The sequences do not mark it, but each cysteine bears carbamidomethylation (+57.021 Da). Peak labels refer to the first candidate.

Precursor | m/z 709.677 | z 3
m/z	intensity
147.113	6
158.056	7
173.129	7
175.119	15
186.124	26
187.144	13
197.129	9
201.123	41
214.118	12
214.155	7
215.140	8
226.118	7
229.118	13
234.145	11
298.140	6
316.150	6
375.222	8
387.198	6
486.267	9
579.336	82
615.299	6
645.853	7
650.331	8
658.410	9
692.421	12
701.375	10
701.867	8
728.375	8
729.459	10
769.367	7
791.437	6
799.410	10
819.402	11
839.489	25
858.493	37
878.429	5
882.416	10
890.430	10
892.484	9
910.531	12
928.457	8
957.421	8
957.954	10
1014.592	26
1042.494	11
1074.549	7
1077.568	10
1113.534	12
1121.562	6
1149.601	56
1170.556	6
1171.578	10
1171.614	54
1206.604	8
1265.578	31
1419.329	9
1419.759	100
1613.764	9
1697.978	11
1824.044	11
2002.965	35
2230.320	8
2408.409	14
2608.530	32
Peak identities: y1 +R (175.119) | y3 +PD (387.198) | y4 +V (486.267) | y7 +GFE (819.402) | y8 +A (890.430) | y11 +PDY (1265.578) | y14 +GYK (1613.764) | b2 +NV (214.118) | a2 (186.124)
Peptide call: NVNSVGYKPDYAGFEVPDR [fairly confident, 90%]
PTMs: none | Calculated mass: 2126.0069 Da | Matched intensity: 13% | Bond coverage: 8 of 18 | Protein match: Hypoxanthine phosphoribosyltransferase (NEMVEDRAFT_v1g131270, A7STM7) | Position in protein: 158-176 | Observed mass: 2126.009 Da | Order not shown by the fragments: N1-V2, N3-V5, G6-K8, P9-Y11, G13-E15, P17-D18

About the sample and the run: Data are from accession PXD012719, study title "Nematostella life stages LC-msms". In terms of species, the sample is from Nematostella vectensis. The peptides result from digestion with trypsin. Instrument: Q Exactive. Multiply charged fragments may be listed at their singly charged m/z, since the data were charge-deconvoluted.